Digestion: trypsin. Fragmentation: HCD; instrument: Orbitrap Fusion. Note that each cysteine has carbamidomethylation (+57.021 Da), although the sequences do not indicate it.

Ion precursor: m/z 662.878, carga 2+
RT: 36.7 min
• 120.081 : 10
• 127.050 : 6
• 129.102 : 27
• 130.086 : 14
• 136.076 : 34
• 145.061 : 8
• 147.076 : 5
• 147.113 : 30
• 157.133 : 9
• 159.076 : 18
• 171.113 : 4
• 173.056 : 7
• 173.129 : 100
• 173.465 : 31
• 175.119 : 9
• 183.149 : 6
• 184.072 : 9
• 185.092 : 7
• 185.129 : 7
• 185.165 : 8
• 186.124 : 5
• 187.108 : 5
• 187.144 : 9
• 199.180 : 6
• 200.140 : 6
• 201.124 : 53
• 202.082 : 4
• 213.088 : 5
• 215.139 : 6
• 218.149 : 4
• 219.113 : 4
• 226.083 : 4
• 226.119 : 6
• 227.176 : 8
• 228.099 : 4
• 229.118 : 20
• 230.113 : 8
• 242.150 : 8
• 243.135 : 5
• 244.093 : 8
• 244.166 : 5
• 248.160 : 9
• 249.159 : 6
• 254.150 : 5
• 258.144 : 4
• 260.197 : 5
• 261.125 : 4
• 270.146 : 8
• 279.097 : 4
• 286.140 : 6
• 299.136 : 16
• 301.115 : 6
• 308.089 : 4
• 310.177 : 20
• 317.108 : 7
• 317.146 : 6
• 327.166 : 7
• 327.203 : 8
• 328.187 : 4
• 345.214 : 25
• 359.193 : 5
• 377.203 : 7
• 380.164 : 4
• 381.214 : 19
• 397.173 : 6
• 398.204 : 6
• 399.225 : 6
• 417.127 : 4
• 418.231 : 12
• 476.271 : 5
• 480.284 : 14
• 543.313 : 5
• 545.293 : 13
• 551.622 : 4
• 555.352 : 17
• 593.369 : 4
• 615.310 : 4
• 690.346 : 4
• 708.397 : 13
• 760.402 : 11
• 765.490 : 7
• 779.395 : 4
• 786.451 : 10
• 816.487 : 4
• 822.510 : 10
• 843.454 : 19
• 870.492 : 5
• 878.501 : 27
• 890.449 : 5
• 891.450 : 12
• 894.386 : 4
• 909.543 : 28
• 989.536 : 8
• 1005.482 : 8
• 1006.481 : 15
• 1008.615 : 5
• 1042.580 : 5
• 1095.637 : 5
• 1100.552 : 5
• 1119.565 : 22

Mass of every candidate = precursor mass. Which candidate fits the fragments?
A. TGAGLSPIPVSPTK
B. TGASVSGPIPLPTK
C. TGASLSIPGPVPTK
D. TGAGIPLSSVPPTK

Option B.

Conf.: very strong
Fragment assignments:
y1-H2O	129.102
y1-NH3	130.086
y1	147.113
b2	159.076
b3	230.113
y2	248.160
int ASV	258.144
b4-H2O	299.136
b4	317.146
y3-H2O	327.203
y3-NH3	328.187
y3	345.214
b5-H2O	398.204
y5	555.352
y7	765.490
y8	822.510
y9	909.543
y10	1008.615
y11	1095.637